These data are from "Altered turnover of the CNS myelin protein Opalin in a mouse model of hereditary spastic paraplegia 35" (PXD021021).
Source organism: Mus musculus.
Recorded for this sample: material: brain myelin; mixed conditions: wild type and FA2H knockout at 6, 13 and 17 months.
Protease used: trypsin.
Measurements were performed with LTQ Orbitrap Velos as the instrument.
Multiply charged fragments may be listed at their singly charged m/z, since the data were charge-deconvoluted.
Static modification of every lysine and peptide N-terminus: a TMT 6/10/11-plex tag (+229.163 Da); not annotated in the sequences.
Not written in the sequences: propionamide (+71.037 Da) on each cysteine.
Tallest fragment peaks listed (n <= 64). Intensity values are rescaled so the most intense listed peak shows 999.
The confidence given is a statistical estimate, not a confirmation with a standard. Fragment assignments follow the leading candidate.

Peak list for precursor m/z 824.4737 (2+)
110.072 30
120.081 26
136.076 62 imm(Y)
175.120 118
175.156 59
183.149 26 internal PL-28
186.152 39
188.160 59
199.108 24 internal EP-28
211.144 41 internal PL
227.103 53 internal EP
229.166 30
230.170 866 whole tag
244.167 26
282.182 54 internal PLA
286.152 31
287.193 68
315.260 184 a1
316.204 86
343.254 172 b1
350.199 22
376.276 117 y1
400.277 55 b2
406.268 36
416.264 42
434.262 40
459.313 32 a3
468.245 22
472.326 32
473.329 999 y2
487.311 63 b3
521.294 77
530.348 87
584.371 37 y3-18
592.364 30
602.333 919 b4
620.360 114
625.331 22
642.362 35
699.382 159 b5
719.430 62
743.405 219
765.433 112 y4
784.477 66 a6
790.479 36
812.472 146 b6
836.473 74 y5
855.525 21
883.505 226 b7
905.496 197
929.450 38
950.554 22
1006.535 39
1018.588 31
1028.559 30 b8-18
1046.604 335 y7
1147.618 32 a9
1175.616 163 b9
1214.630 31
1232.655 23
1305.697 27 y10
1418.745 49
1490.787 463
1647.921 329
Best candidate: IGSDPLAYEPK
Probability correct: 99%
Mods: only the fixed ones; Molecular formula: C70[13C]8H124N14[15N]2O22; Precursor mass error: +2.6 ppm; Backbone bonds with an ion: 9 of 10; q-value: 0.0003; Neutral mass: 1646.933 Da; Residues whose order the peaks leave open: Y8-E9